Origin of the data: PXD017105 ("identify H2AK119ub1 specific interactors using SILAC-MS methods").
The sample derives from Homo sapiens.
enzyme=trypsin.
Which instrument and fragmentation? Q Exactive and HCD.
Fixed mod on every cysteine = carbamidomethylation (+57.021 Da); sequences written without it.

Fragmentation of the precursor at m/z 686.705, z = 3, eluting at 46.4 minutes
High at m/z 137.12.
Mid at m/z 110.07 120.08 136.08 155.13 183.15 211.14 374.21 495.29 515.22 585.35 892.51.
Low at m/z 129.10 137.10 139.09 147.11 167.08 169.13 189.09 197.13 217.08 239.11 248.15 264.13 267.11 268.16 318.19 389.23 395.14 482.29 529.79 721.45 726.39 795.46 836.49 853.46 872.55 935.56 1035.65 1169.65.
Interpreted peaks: y1 = 155.13, y2 = 318.19, y3 = 389.23, y5 = 585.35, y6 = 721.45, y7 = 836.49, y8 = 935.56, y10 = 1169.65, y14(2+) = 853.46, b2 = 217.08, b6 = 726.39, y1-H2O = 137.12, a2 = 189.09, internal PVA = 268.16, internal PLY = 374.21, F immonium = 120.08, Y immonium = 136.08
Potential peptides:
  SEK(+8.01)PLYYSFVDK(+8.01)PVAYK(+8.01) (very strong)
Modified residues: a heavy SILAC label on K3, a heavy SILAC label on K12 and a heavy SILAC label on K17 | Chemical formula: C80[13C]18H144N14[15N]6O27 | Calculated mass: 2057.0936 Da | Explained intensity: 52% | Precursor neutral mass: 2057.093 Da | Order not shown by the fragments: S1-E2, P4-Y6, S8-F9, P13-V14